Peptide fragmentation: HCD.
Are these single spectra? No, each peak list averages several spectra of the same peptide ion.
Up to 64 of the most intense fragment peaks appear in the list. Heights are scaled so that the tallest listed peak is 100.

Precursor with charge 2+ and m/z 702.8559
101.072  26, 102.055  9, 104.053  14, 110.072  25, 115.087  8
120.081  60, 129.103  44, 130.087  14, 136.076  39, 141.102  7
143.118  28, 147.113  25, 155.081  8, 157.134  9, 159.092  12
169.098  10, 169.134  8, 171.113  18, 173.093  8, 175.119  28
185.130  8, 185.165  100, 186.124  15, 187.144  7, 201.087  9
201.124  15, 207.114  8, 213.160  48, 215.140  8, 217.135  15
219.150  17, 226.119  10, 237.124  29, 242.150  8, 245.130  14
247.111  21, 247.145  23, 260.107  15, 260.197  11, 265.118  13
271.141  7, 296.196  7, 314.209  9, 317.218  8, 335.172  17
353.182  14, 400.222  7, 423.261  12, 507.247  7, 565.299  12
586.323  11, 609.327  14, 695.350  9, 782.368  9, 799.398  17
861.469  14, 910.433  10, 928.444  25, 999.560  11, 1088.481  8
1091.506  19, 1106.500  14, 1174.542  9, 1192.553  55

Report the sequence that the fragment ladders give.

The precursor, m/z 702.8559 with charge state 2+, has neutral mass 1403.697 Da.

y series from the C-terminal end, starting value H2O + H+ (19.018):
y1 147.113: +128.095 = K
y2 260.197: +113.084 = L/I
y3 423.261: +163.064 = Y
y 609.327: +186.066 = a mass that would fit W, or A + D, or E + G
y 799.398: +190.071 = W(+3.99)
y 928.444: +129.046 = E
y 1091.506: +163.062 = Y
y 1192.553: +101.047 = T
Final y -> MH+: 212.15 = a mass that would fit L/I + V

b ions: N-terminus first, starting mass one proton (1.007):
b2 213.160: +212.153 = a mass that would fit L/I + V
b3 314.209: +101.049 = T

The steps fix <212.153>TYEW[+3.9949]<186.066>YLK, where a mass stands for residues that they leave open. Leu and Ile weigh the same, so both are written L.

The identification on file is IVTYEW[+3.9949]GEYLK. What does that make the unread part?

IV accounts for the 212.153 gap (calc. 212.152).
GE accounts for the 186.066 gap (calc. 186.064).
The whole peptide comes to 1403.697 Da, against 1403.697 measured.

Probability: 99%
Annotated peaks:
102.055: E immonium
129.103: y1-H2O
130.087: y1-NH3
136.076: Y immonium
147.113: y1
159.092: W immonium
185.165: a2
213.160: b2
260.197: y2
296.196: b3-H2O
314.209: b3
423.261: y3
609.327: y5
782.368: y6-NH3
799.398: y6
910.433: y7-H2O
928.444: y7
1091.506: y8
1174.542: y9-H2O
1192.553: y9